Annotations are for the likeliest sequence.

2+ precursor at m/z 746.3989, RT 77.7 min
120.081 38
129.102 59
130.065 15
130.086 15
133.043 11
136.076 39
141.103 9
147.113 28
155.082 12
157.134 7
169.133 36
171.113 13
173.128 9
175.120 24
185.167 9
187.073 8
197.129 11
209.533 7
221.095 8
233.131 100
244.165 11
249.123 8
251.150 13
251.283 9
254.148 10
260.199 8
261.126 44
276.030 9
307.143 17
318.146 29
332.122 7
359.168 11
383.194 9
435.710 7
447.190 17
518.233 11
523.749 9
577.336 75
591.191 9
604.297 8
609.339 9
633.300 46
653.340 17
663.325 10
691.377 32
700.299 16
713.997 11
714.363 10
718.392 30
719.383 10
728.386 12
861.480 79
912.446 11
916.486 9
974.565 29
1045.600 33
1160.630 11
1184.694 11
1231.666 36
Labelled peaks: y1 +K at 147.11, y2 +L at 260.20, y5 +PGY at 577.34, y6 +N at 691.38, y8 +GI at 861.48, y9 +I at 974.57, y10 +A at 1045.60, y12 +GE at 1231.67, b2 +M[Oxidation]L at 261.13, b3 +G at 318.15, b4 +E at 447.19, b5 +A at 518.23, y1-H2O at 129.10, y1-NH3 at 130.09, b2-CH4SO at 197.13, b3-CH4SO at 254.15, b4-CH4SO at 383.19, a2 at 233.13, int PG at 155.08, int LG at 171.11, int GE at 187.07, imm Y at 136.08
Best candidate: M[Oxidation]LGEAIGINPGYLK
Conf.: 99%
Other candidates: n/a
Chemical formula: C67H110N16O20S
Error: +2.0 ppm
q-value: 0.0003
Measured neutral mass: 1490.783 Da
Residues the ladder does not order: M1-L2, G7-I8, P10-Y12

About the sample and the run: Digestion protease: trypsin. Which instrument? Q Exactive HF.